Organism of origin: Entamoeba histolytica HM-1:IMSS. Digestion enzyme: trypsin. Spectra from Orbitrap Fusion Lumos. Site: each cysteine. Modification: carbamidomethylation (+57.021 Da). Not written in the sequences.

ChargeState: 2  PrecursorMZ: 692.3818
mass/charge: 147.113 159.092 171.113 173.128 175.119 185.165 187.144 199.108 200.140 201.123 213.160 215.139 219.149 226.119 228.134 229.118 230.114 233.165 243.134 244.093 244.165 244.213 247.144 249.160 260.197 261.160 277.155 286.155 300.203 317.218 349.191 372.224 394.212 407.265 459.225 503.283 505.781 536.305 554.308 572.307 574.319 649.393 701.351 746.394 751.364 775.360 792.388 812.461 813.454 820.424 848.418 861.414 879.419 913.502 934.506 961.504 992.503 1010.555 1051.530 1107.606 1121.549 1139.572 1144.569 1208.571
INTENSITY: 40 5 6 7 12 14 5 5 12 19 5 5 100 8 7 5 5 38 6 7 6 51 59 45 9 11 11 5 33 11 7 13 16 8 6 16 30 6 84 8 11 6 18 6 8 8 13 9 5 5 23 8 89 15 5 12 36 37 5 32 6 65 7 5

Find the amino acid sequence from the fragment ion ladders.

A neutral mass of 1382.749 Da follows from the precursor at m/z 692.3818 with charge 2+.

y ladder, read from the C-terminal end, beginning with water plus a proton (19.018):
y1 147.113: +128.095 = K
y2 260.197: +113.084 = L/I
y3 407.265: +147.068 = F
y4 536.305: +129.040 = E
y5 649.393: +113.088 = L/I
y6 812.461: +163.068 = Y
y7 913.502: +101.041 = T
y8 1010.555: +97.053 = P
y9 1107.606: +97.051 = P
Delta (MH+ - last y): 276.15 = a gap that fits L/I + Y (order open)

b series, N-terminal end first, starting from the mass of a proton (1.007):
b2 277.155: +276.148 = a gap that fits L/I + Y (order open)
b(n) 572.307: +295.152 = residues not identified by this step

These steps get as far as <gap 276.148>PPTYLEFLK, leaving the gaps open. L stands for leucine or isoleucine, which have the same mass.

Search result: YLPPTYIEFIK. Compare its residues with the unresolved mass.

Gap 276.148 -> YL (276.147)
The whole peptide comes to 1382.749 Da, against 1382.749 measured.

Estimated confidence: 99%
Annotation:
554.308  y9++
249.160  a2
147.113  y1
1010.555  y8
1107.606  y9
505.781  y8++
701.351  int(PPTYIE)
503.283  int(IEFI)
913.502  y7
277.155  b2
812.461  y6
260.197  y2
572.307  b5
751.364  int(PTYIEF)
407.265  y3
536.305  y4
459.225  int(PPTY)
649.393  y5